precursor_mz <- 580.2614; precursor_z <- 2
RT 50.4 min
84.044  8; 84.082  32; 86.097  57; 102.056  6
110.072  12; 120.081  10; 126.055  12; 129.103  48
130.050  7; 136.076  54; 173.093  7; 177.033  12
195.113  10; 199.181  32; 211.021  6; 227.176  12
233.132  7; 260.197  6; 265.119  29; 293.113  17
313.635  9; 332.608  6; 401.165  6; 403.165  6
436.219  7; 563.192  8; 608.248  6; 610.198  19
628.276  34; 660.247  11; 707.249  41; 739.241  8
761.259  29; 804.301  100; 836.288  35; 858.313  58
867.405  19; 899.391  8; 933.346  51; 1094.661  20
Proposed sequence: YEYEDEAKL (confidence 90%)
Modified residues: none
Formula: C52H74N10O20
Theoretical neutral mass: 1158.5081 Da
Share of listed intensity explained: 26%
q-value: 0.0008
Species: Homo sapiens
Order taken from the database: Y1-E2, Y3-A7, K8-L9
Peaks accounted for: {"Imm-E-H2O": 84.044, "Imm-K-NH3": 84.082, "Imm-L/I": 86.097, "Imm-E": 102.056, "Imm-Y": 136.076, "y2+": 260.197, "a2+": 265.119, "b2+": 293.113, "y7+": 867.405}

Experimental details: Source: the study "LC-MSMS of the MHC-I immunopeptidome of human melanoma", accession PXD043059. Taxonomy: Homo sapiens. A protease was not used on the sample before the peptides were measured. MS/MS acquired on orbitrap.